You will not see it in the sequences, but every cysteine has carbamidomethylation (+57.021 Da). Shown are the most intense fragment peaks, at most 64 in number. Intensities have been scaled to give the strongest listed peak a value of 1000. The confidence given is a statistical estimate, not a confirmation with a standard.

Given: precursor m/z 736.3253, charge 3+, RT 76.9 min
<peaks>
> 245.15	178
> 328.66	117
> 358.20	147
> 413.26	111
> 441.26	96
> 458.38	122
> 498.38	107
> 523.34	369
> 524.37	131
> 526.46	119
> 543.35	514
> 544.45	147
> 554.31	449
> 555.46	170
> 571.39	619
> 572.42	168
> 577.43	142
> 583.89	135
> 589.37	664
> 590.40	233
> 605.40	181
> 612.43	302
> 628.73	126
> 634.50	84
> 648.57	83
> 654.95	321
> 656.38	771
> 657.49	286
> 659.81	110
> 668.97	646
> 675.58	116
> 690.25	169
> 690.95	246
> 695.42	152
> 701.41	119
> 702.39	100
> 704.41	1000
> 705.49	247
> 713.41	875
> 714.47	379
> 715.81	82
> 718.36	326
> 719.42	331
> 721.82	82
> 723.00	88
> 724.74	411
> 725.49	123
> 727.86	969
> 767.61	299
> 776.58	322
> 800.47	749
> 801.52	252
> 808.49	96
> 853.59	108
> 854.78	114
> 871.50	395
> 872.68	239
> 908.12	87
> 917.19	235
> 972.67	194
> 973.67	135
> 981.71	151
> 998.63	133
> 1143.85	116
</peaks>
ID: CPYHGDCFEGLASGPAIEAR 0.90
Modifications: only the fixed ones | Chemical formula: C94H139N27O31S2 | Monoisotopic mass: 2205.9572 Da | Share of listed intensity explained: 43% | Bonds covered: 8 of 19 | Protein match: Putative fructokinase (gmuE, O05510) | Location: 168-187 | Organism: Bacillus subtilis
Ions assigned: y3-NH3+ = 358.20, b9++ = 583.89, b10++ = 612.43, y6+ = 656.38, y6+ isotope = 657.49, y13++ or b11-H2O++ = 659.81, b11++ = 668.97, y7-H2O+ or b12-H2O++ = 695.42, b12++ = 704.41, y7+ = 713.41, y7+ isotope = 714.47, b14++ = 776.58, y8+ = 800.47, y8+ isotope = 801.52, y9+ = 871.50, y9+ isotope = 872.68, b17-H2O++ = 908.12, b17++ = 917.19, b18-H2O++ = 972.67, b18++ = 981.71

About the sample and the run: Biological source: Bacillus subtilis subsp. subtilis str. 168. Conditions of this sample: strain: 168 trp+; material: cells; extract: trypsin digest; method: LTQ Orbitrap Elite, CID. Cleaved with trypsin. Fragmented using CID. Fragment masses are of low resolution, good to about 0.5 m/z.